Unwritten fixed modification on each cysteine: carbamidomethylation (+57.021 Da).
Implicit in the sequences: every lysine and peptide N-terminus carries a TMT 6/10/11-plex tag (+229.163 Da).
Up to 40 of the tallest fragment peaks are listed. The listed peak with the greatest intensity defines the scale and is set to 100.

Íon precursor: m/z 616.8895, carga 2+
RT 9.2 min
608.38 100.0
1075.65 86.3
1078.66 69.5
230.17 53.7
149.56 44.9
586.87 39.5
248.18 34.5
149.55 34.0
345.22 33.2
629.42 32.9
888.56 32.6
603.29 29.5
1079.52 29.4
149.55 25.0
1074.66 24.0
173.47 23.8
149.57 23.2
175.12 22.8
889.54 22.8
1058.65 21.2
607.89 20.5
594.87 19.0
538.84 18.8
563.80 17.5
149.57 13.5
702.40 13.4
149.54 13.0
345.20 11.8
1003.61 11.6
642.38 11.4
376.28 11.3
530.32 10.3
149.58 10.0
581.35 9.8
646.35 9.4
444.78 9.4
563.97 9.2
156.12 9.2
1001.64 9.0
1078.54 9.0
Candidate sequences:
1. KTAELGR, 85%
Modified residues: only the fixed ones | Chemical formula: C48[13C]8H99N13[15N]2O15 | Calculated monoisotopic mass: 1231.7654 Da | Precursor mass error: -0.8 ppm | Cleavages seen: 4 of 6 | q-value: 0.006 | Protein match: pyridoxal 5'-phosphate synthase (glutamine hydrolyzing) (CTHT_0037170, G0S7V9) | Residues: 212-218 | Precursor neutral mass: 1231.764 Da | Order not shown by the fragments: T2-E4
Identified fragments:
608.38 100.0 (prec-NH3²⁺)
1075.65 86.3 (?)
1078.66 69.5 (?)
230.17 53.7 (intact tag)
149.56 44.9 (?)
586.87 39.5 (?)
248.18 34.5 (?)
149.55 34.0 (?)
345.22 33.2 (y3)
629.42 32.9 (?)
888.56 32.6 (b4)
603.29 29.5 (?)
1079.52 29.4 (?)
149.55 25.0 (?)
1074.66 24.0 (?)
173.47 23.8 (?)
149.57 23.2 (?)
175.12 22.8 (y1)
889.54 22.8 (?)
1058.65 21.2 (b6)
607.89 20.5 (prec-H2O²⁺)
594.87 19.0 (?)
538.84 18.8 (?)
563.80 17.5 (?)
149.57 13.5 (?)
702.40 13.4 (?)
149.54 13.0 (?)
345.20 11.8 (?)
1003.61 11.6 (?)
642.38 11.4 (?)
376.28 11.3 (?)
530.32 10.3 (?)
149.58 10.0 (?)
581.35 9.8 (?)
646.35 9.4 (y6)
444.78 9.4 (b4²⁺)
563.97 9.2 (?)
156.12 9.2 (?)
1001.64 9.0 (b5)
1078.54 9.0 (?)

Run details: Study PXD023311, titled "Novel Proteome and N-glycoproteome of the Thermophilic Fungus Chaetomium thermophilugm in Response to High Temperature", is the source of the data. Taxonomy: Thermochaetoides thermophila. Conditions of this sample: strain: CGMCC 3.17990; material: mycelium; medium: CCM medium; time: 3 days growth; temperature: 30, 50 and 55 °C mixed in one TMT set; fraction: 13. Proteolysis was carried out with trypsin. For these measurements the instrument was Q Exactive Plus and fragmentation was done by HCD.